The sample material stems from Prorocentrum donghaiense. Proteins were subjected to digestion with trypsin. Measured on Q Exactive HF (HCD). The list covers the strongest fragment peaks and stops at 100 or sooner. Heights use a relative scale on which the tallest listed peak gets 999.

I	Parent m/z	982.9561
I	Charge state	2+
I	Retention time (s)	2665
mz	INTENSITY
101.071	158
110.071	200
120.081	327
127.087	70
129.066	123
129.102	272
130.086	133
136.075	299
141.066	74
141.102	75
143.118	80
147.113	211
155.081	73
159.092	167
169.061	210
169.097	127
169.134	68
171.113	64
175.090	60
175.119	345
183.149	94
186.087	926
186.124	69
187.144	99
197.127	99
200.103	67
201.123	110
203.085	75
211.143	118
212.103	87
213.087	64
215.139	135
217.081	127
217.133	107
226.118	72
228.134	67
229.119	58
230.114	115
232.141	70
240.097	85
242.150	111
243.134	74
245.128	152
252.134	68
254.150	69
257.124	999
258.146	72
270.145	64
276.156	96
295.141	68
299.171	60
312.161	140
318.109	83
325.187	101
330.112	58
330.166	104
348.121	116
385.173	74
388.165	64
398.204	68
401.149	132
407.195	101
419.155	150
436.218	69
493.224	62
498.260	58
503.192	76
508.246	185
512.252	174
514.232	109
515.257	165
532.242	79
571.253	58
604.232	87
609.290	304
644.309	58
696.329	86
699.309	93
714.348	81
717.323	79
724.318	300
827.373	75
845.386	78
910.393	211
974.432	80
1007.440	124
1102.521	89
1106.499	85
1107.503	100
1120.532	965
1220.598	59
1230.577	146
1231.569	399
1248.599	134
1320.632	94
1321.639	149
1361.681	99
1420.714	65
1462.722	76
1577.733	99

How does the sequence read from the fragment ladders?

For precursor m/z 982.9561 and charge 2+: neutral mass 1963.898 Da.

y series, read from the C-terminus, beginning at water plus a proton (19.018):
y1 147.113: +128.095 = K
y2 276.156: +129.043 = E
y3 407.195: +131.039 = M
y4 508.246: +101.051 = T
y5 609.290: +101.044 = T
y6 724.318: +115.028 = D
y7 910.393: +186.075 = W
y9 1120.532: +210.139 = a mass that would fit L/I + P
y10 1248.599: +128.067 = Q
y11 1361.681: +113.082 = L/I
y12 1462.722: +101.041 = T
y13 1577.733: +115.011 = D
Beyond the last y ion, up to the whole peptide (MH+): 387.17 = a stretch that the mass alone does not identify

For the b series, read from the N-terminus and start from a proton (1.007):
b2 186.087: +185.080 = a mass that would fit A + N, or G + Q
b3 257.124: +71.037 = A
b4 388.165: +131.041 = M
b5 503.192: +115.027 = D
b6 604.232: +101.040 = T
b7 717.323: +113.091 = L/I
b8 845.386: +128.063 = Q

Result: [gap 185.080]AMDTLQ[gap 210.139]WDTTMEK, incomplete where a mass is shown. Leu and Ile weigh the same, so both are written L.

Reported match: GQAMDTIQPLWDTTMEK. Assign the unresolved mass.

185.080: GQ, 185.080 by calculation
210.139: PL, 210.137 by calculation
Peptide mass: 1963.902 Da (calculated).

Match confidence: 0.99
Labelled peaks:
101.071,imm. Q
129.102,y1-H2O
130.086,y1-NH3
147.113,y1
159.092,imm. W
169.061,b2-NH3
175.090,int AM-CO
183.149,int PL-CO
186.087,b2
187.144,int TI-CO
197.127,int TI-H2O
200.103,int QA
203.085,int AM
211.143,int PL
215.139,int TI
217.081,int DT
226.118,int QP
240.097,b3-NH3
242.150,int IQ
257.124,b3
258.146,y2-H2O
276.156,y2
318.109,int AMD
330.112,int MDT-H2O
330.166,int DTI
348.121,int MDT
388.165,b4
407.195,y3
503.192,b5
508.246,y4
512.252,int PLWD
604.232,b6
609.290,y5
699.309,b7-H2O
714.348,int PLWDTT
717.323,b7
724.318,y6
827.373,b8-H2O
845.386,b8
910.393,y7
974.432,precursor-NH3^2+
1102.521,y9-H2O
1120.532,y9
1230.577,y10-H2O
1231.569,y10-NH3
1248.599,y10
1361.681,y11
1462.722,y12
1577.733,y13